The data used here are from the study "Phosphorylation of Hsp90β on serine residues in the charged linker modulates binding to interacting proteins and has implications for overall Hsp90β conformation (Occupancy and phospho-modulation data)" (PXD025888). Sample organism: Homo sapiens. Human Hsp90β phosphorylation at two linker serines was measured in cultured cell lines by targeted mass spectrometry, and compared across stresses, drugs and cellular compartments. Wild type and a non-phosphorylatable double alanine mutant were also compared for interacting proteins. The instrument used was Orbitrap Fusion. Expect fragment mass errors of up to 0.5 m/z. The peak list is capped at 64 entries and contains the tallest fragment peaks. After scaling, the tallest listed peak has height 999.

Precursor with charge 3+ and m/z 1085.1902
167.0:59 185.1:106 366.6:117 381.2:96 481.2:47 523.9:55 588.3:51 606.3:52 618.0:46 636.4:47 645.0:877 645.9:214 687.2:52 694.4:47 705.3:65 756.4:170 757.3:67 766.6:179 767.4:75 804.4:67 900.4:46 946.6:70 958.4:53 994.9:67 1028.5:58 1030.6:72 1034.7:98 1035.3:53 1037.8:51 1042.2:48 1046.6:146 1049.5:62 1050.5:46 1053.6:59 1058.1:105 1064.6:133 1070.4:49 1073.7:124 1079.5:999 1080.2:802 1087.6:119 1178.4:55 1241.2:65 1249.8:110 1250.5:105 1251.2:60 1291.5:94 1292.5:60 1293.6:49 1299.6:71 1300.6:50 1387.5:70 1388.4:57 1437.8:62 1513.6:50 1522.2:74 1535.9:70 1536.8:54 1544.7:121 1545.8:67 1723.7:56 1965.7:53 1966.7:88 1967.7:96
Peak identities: none
Interpretation: none found
Neutral mass: 3252.549 Da